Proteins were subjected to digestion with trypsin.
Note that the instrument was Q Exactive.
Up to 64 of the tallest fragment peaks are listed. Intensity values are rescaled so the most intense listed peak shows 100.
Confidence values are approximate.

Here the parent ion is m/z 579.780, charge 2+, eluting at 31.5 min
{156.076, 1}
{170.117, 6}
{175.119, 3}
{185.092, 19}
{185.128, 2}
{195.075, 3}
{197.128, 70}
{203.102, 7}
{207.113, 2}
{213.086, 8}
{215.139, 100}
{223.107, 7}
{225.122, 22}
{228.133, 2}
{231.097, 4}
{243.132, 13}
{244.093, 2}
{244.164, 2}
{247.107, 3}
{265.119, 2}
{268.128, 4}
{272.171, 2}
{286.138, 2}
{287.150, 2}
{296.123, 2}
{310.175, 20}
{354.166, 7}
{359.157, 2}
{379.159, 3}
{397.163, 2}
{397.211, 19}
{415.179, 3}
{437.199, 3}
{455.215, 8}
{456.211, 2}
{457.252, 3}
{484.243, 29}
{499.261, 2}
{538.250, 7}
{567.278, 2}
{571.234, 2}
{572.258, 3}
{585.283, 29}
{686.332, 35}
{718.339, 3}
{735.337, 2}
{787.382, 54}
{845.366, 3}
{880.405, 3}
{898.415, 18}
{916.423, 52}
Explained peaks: 185.092 (int TT-H2O), 203.102 (int TT), 213.086 (int ET-H2O), 215.139 (a2), 225.122 (b2-H2O), 231.097 (int ET), 243.132 (b2), 310.175 (y2), 354.166 (b3-H2O), 397.211 (y3), 455.215 (b4-H2O), 484.243 (y4), 567.278 (y5-H2O), 585.283 (y5), 686.332 (y6), 787.382 (y7), 898.415 (y8-H2O), 916.423 (y8)
Candidate peptides:
- EIETTTSSYK, 99%
Modifications: none; Formula: C49H79N11O21; Theoretical neutral mass: 1157.5452 Da; Backbone bonds with an ion: 7 of 9; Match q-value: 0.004; Precursor neutral mass: 1157.545 Da